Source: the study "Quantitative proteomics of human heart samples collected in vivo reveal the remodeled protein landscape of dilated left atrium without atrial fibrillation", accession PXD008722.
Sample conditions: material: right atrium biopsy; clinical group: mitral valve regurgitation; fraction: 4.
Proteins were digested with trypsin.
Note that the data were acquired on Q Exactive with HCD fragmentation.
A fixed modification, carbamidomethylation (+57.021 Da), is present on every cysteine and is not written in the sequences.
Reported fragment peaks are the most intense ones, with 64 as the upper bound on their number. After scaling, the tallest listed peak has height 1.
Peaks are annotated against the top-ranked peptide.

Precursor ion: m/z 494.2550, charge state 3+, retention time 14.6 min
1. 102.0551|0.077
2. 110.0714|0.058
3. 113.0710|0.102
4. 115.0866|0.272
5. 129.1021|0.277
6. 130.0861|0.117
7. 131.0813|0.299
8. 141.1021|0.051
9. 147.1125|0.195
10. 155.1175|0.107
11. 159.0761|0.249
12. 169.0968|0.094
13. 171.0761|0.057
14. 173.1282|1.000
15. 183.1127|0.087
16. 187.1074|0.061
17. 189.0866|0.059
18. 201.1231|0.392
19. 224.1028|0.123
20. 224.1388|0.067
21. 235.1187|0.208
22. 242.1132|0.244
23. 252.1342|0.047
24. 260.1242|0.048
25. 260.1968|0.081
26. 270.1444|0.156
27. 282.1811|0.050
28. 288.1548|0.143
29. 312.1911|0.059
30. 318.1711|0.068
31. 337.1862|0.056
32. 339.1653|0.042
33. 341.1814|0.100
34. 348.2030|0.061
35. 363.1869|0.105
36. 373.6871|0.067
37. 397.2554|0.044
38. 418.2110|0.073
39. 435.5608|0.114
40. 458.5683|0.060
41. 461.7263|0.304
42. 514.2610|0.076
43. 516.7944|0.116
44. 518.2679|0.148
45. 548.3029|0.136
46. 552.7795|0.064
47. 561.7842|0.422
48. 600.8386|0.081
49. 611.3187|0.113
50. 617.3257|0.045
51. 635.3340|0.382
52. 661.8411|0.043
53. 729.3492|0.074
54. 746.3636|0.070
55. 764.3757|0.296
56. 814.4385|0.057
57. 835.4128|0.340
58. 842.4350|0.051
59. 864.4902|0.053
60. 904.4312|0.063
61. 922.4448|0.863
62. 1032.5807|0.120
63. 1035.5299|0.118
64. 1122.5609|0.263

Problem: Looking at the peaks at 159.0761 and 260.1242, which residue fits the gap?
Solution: The interval measures 101.0481 and matches threonine (T), residue mass 101.0477.

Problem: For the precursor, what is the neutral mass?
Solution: The m/z less the proton mass (1.00728), all multiplied by 3, is 1479.743 Da.

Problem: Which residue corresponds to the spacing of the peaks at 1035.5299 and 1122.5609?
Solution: Difference 87.0310, in line with serine (S) (residue mass 87.0320).

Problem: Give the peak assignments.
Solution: [(147.1125, "y1 +K"), (363.1869, "y3 +SE"), (548.3029, "y5 +GK"), (635.3340, "y6 +S"), (318.1711, "y6 2+"), (764.3757, "y7 +E"), (835.4128, "y8 +A"), (418.2110, "y8 2+"), (922.4448, "y9 +S"), (461.7263, "y9 2+"), (1035.5299, "y10 +L"), (518.2679, "y10 2+"), (1122.5609, "y11 +S"), (561.7842, "y11 2+"), (611.3187, "y12 2+ +V"), (661.8411, "y13 2+ +T"), (159.0761, "b2 +AS"), (260.1242, "b3 +T"), (129.1021, "y1-H2O"), (130.0861, "y1-NH3"), (617.3257, "y6-H2O"), (746.3636, "y7-H2O"), (373.6871, "y7-H2O 2+"), (904.4312, "y9-H2O"), (552.7795, "y11-H2O 2+"), (242.1132, "b3-H2O"), (341.1814, "b4-H2O"), (131.0813, "a2"), (169.0968, "internal-VS-H2O"), (171.0761, "internal-ST-H2O"), (173.1282, "internal-TV-CO"), (183.1127, "internal-TV-H2O"), (187.1074, "internal-VS"), (189.0866, "internal-ST"), (201.1231, "internal-TV"), (270.1444, "internal-STV-H2O"), (288.1548, "internal-STV"), (102.0551, "imm. E")]

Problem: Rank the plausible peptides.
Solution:
1. ASTVSLSAESGKSEK (prob. 0.99)

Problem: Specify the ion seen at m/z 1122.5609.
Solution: m/z 1122.5609, ion y11, the last 11 residues (SLSAESGKSEK), charge 1+.

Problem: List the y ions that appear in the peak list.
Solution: y1, y3, y5, y6, y7, y8, y9, y10, y11, y12 and y13.

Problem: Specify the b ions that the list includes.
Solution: b2 and b3.